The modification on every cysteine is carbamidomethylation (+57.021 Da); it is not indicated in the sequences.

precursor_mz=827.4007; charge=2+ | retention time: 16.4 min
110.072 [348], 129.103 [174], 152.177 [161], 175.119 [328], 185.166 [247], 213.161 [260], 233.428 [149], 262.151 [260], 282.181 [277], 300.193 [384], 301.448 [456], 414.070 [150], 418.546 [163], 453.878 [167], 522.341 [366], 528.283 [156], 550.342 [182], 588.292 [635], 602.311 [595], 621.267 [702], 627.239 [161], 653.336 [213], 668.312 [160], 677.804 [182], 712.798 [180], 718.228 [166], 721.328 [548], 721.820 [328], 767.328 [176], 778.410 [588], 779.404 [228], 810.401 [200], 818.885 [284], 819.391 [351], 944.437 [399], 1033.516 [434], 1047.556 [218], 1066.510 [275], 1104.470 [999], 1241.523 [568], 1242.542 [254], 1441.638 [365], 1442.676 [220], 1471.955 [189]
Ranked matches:
1. IVSLHCNNQPCGVR (high, 99%)
Modifications: only the fixed ones; Elemental formula: C67H112N24O21S2; Precursor error: -0.4 ppm; Matched intensity: 56%; Backbone bonds with an ion: 7 of 13; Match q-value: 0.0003; Precursor neutral mass: 1652.787 Da; Order taken from the database: I1-V2, N7-Q9, P10-V13
Matched peaks:
y1 175.119
y5 588.292
y8 944.437
y9 1104.470
y10 1241.523
y10 2+ 621.267
y11 2+ 677.804
y12 1441.638
y12 2+ 721.328
b2 213.161
b3 300.193
b5 550.342
b9 1066.510
b3-H2O 282.181
a2 185.166
a5 522.341
parent-NH3 2+ 818.885
immonium H 110.072
parent-NH3 2+ isotope 819.391

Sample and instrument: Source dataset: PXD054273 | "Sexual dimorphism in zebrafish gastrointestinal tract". The sample was sourced from Danio rerio. The enzyme used for digestion was trypsin. MS/MS on Q Exactive HF, fragmentation by HCD.